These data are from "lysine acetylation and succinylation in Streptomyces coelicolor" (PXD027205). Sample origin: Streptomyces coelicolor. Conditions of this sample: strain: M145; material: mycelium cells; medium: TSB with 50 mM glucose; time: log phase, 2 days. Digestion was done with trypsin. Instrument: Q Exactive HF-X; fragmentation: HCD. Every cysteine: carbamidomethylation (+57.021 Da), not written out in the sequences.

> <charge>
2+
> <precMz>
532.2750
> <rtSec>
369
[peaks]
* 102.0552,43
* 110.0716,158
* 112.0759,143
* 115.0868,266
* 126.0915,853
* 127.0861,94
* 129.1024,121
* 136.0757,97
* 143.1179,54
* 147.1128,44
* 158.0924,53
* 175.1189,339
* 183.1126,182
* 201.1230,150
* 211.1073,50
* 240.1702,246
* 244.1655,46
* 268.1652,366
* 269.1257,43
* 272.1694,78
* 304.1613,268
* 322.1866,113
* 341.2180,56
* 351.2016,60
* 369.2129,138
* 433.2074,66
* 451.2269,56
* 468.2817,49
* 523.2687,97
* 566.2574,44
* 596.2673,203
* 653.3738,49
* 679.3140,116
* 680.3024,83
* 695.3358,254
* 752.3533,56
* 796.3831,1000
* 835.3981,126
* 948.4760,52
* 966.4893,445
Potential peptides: {"PK[Acetyl]TVYEER": 0.99}
Modifications: acetylation on K2
Calculated mass: 1062.5346 Da
Cleavages seen: 7 of 7
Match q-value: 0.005
Protein: Histidine phosphatase family protein (SCO1809, Q9S280)
Residues: 77-84
Taxon: Streptomyces coelicolor
Observed mass: 1062.535 Da
Stretches of unproven order: none
Interpreted peaks: 102.0552 -> immonium E; 126.0915 -> immonium K(ac)-NH3; 136.0757 -> immonium Y; 143.1179 -> immonium K(ac); 158.0924 -> y1-NH3; 175.1189 -> y1; 183.1126 -> int. TV-H2O; 201.1230 -> int. TV; 240.1702 -> a2; 268.1652 -> b2; 304.1613 -> y2; 341.2180 -> a3; 351.2016 -> b3-H2O; 369.2129 -> b3; 433.2074 -> y3; 468.2817 -> b4; 523.2687 -> precursor-H2O^2+; 596.2673 -> y4; 695.3358 -> y5; 796.3831 -> y6; 948.4760 -> y7-H2O; 966.4893 -> y7